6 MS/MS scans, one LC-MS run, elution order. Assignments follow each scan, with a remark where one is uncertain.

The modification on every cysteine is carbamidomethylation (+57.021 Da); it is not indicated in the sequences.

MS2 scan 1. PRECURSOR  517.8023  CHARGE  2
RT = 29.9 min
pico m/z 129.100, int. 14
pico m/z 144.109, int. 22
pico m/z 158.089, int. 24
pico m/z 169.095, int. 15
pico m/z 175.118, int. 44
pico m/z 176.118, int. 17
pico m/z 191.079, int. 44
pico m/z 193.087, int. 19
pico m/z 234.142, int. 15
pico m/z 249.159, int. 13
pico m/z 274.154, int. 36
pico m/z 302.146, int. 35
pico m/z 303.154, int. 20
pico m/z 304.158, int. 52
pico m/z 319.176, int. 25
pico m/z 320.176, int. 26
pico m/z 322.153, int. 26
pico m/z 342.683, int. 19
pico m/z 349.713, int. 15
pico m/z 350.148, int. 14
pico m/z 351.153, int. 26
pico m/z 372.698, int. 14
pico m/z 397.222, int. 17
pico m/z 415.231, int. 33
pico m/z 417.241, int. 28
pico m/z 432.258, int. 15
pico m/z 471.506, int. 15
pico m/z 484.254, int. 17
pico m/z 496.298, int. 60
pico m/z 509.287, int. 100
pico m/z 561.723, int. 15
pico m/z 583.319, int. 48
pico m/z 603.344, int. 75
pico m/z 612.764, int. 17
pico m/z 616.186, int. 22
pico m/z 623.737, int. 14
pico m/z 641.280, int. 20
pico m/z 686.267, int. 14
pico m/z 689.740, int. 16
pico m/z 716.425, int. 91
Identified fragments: 175.118 [y1 +R]; 304.158 [y2 +E]; 417.241 [y3 +L]; 603.344 [y5 +SV]; 716.425 [y6 +L]; 319.176 [b2 +K(+43.01)F]; 432.258 [b3 +L]; 158.089 [y1-NH3]; 349.713 [y6-H2O++]; 302.146 [b2-NH3]; 415.231 [b3-NH3]; 144.109 [a1]; 509.287 [parent-NH3++]
Proposed peptide: K(+43.01)FLSVLER, low; (+43.01)-KFLSVLER, very low

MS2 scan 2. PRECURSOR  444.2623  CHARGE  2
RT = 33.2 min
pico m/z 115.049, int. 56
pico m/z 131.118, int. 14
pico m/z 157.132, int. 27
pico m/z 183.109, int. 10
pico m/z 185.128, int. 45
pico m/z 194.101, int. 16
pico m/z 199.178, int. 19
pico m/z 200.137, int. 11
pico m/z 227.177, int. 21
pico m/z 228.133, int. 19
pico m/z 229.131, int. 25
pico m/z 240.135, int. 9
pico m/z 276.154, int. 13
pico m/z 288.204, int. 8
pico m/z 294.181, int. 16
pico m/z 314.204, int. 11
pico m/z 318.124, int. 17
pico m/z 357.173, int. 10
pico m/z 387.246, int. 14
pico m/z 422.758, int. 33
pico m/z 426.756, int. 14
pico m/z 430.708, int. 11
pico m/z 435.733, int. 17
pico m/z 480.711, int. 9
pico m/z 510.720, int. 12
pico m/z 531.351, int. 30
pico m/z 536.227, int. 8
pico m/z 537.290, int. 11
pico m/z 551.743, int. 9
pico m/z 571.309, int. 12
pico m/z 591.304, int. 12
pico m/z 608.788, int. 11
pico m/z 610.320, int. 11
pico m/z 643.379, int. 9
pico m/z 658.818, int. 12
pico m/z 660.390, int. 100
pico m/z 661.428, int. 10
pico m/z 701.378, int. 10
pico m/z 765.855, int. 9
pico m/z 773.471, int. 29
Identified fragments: 531.351 [y5]; 660.390 [y6 +E]; 773.471 [y7 +L]; 387.246 [y7++]; 115.049 [b1 +(+43.01)-A]; 228.133 [b2 +L]; 357.173 [b3 +E]; 571.309 [b5 +LT]; 643.379 [y6-NH3]; 610.320 [b6-H2O]; 200.137 [a2]
Proposed peptide: (+43.01)-ALELTGLK, medium

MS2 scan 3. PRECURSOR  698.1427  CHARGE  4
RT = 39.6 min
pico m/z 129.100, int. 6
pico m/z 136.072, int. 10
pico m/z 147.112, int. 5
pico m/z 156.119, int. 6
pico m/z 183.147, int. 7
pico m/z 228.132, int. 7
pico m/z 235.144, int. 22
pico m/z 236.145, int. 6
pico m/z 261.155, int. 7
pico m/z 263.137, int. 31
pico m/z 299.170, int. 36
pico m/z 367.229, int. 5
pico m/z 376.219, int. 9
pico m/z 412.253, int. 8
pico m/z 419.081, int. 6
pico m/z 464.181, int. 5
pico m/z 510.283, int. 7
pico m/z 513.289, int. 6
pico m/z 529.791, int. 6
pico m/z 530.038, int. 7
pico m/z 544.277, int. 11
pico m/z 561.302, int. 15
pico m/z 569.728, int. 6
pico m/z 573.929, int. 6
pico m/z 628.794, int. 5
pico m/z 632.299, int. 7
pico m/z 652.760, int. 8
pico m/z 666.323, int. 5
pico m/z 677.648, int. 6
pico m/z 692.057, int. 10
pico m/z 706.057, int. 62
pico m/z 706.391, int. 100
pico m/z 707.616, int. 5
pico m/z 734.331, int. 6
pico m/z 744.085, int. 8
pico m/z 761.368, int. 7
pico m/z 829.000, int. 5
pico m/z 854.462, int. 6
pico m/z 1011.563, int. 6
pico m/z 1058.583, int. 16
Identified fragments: 854.462 [y14++]; 1058.583 [y18++]; 706.057 [y18+++]; 263.137 [b2 +YV]; 376.219 [b3 +I]; 561.302 [b5 +NA]; 544.277 [b5-NH3]; 235.144 [a2]; 299.170 [int. INA]; 412.253 [int. INAI]; 136.072 [Y immonium]; 706.391 [y18+++ iso1]
Proposed peptide: YVINAIPPTLTAK(+43.01)IHFRPELPAER, very low

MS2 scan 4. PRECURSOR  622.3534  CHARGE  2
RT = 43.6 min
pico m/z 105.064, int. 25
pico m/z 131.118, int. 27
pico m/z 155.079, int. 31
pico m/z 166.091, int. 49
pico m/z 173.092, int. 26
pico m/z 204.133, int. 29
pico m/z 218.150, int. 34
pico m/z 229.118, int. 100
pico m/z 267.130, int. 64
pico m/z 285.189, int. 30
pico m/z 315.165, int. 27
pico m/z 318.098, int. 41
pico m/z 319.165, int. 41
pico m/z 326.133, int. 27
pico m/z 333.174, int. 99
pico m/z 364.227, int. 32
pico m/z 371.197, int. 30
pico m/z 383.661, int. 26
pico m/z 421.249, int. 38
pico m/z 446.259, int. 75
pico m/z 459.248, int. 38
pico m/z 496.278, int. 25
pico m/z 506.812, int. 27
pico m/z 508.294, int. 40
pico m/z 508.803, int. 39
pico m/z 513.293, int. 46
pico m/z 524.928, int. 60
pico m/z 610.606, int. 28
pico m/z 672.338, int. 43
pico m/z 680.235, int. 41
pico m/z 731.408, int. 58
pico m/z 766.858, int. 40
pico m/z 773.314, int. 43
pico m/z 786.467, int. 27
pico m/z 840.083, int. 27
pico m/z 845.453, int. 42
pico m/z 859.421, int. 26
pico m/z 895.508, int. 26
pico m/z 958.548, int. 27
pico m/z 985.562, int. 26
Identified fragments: 204.133 [y2 +GK]; 333.174 [y3 +E]; 446.259 [y4 +L]; 731.408 [y6 +WV]; 508.294 [y8++ +LK(+43.01)]; 229.118 [b2 +DL]; 513.293 [b4 +LK(+43.01)]; 315.165 [y3-H2O]; 496.278 [b4-NH3]
Proposed peptide: DLLK(+43.01)WVLEGK, fairly high
Molecular formula: C58H94N14O16
Precursor error: -4.0 ppm
Intensity explained: 32%

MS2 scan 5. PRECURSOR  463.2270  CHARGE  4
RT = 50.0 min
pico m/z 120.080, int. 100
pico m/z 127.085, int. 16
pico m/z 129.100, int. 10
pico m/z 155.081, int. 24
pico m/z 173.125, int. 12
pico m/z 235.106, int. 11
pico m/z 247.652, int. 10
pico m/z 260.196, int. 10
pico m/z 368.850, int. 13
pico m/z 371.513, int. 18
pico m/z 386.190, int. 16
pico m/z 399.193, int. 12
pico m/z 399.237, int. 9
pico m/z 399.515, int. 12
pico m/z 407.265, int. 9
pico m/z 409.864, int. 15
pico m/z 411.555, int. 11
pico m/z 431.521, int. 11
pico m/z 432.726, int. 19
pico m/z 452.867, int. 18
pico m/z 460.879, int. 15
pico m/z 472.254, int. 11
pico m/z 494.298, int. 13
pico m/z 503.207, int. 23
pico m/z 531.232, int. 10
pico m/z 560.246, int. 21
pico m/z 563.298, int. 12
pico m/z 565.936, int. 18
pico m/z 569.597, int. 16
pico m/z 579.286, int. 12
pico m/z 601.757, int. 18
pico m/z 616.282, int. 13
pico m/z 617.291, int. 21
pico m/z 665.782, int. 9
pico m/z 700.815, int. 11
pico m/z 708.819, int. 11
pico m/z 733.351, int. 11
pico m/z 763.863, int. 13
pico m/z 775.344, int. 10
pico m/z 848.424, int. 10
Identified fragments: 260.196 [y2 +IK]; 407.265 [y3 +F]; 494.298 [y4 +S]; 247.652 [y4++]; 503.207 [y8++]; 616.282 [y10++ +IL]; 848.424 [y14++]; 155.081 [b2 +GP]; 472.254 [b5 +GLF]; 127.085 [a2]; 120.080 [F immonium]
Proposed peptide: GPGLFFILPCTDSFIK and a calcium ion in place of two protons (+37.947 Da), position not fixed by the fragments, low

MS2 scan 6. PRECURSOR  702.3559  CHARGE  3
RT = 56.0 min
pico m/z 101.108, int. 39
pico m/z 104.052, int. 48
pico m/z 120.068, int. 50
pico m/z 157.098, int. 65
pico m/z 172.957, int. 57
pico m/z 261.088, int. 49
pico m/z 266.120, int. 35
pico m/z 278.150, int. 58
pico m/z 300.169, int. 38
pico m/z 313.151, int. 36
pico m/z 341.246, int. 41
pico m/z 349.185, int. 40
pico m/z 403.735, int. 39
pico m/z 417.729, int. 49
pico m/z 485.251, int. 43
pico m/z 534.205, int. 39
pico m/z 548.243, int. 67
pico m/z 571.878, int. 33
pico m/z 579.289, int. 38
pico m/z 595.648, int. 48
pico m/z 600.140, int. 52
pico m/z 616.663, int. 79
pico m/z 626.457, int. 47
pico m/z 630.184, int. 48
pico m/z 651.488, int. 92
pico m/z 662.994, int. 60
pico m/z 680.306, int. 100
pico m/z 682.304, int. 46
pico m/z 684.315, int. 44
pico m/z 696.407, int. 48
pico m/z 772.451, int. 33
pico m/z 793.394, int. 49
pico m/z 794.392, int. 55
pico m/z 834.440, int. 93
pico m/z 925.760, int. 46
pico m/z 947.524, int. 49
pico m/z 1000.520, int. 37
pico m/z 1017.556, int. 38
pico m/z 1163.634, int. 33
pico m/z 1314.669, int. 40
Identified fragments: 278.150 [y2 +MK]; 349.185 [y3 +A]; 680.306 [y6 +AEM]; 793.394 [y7 +L]; 157.098 [b1 +(+43.01)-L]; 834.440 [b7]; 417.729 [b7++]; 947.524 [b8 +I]; 1017.556 [b9-NH3]; 1163.634 [b10-H2O]; 341.246 [a3]; 101.108 [K immonium]; 104.052 [M immonium]
Proposed peptide: (+43.01)-LLVEHQAISFMLAEMAMK, low

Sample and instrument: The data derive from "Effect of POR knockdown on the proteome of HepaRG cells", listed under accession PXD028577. The sample was prepared from Homo sapiens. Experimental condition: strain: HepaRG; material: differentiated HepaRG cells; genotype: vector control. Proteins were cut into peptides with trypsin. Instrument used: 6550 iFunnel Q-TOF LC/MS.